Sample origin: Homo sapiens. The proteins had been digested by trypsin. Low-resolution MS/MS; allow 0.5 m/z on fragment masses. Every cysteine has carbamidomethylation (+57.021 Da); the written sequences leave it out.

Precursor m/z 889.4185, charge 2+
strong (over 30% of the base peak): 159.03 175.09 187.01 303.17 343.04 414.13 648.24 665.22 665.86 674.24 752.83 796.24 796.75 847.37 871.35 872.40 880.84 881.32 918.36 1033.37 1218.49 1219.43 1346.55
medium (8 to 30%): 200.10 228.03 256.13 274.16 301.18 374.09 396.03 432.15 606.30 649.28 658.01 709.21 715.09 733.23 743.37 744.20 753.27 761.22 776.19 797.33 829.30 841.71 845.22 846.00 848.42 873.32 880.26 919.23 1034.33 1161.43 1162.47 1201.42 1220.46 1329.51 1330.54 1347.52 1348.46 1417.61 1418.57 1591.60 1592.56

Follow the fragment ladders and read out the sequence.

With a charge of 2+, the precursor at m/z 889.4185 amounts to 1776.822 Da as a neutral molecule.

y ladder from the C-terminus, baseline water + proton = 19.018:
y1 175.09: +156.07 = R
y2 303.17: +128.08 = K/Q
y? 648.24: +345.07 = unidentified residues
y? 776.19: +127.95 = K/Q
y? 847.37: +71.18 = A
y? 918.36: +70.99 = A
y? 1033.37: +115.01 = D
y? 1161.43: +128.06 = K/Q
y? 1218.49: +57.06 = G
y? 1346.55: +128.06 = K/Q
y? 1417.61: +71.06 = A
y? 1591.60: +173.99 = perhaps S + S
What is left from the last y ion to MH+: 186.23 = tentatively W, or A + D, or E + G, or S + V, order unknown

The b-ion series, read from the N-terminus, with a start of 1.007 (one proton):
b? 187.01: +186.00 = tentatively W, or A + D, or E + G, or S + V, order unknown
b? 274.16: +87.15 = S

Joining the ladders at b 274.16 and y 1417.61: 87.07 = S

Together the steps give {186.00}SSA(K/Q)G(K/Q)DAA(K/Q){345.07}(K/Q)R, with each open stretch written as its mass.

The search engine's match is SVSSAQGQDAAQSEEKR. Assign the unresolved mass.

SV weighs 186.100, for the gap of 186.00.
SEE weighs 345.117, for the gap of 345.07.
Total: 1776.824 Da calculated, 1776.822 Da from the precursor.

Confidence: firm, 99%
Peaks accounted for: 159.03 a(2), 175.09 y(1), 187.01 b(2), 256.13 b(3)-H2O, 274.16 b(3), 303.17 y(2), 343.04 b(4)-H2O, 414.13 b(5)-H2O, 432.15 b(5) or y(3), 648.24 y(5), 649.28 y(5) M+1, 674.24 y(12)++, 709.21 y(13)++, 752.83 y(14)++, 776.19 y(6), 796.75 y(15)++, 829.30 y(7)-H2O, 847.37 y(7), 848.42 y(7) M+1, 880.26 prec-H2O++, 881.32 prec-NH3++, 918.36 y(8), 919.23 y(8) M+1, 1033.37 y(9), 1034.33 y(9) M+1, 1161.43 y(10), 1201.42 y(11)-NH3, 1218.49 y(11), 1219.43 y(11) M+1, 1329.51 b(14)-NH3 or y(12)-NH3, 1346.55 y(12), 1347.52 y(12) M+1, 1417.61 y(13), 1591.60 y(15), 1592.56 y(15) M+1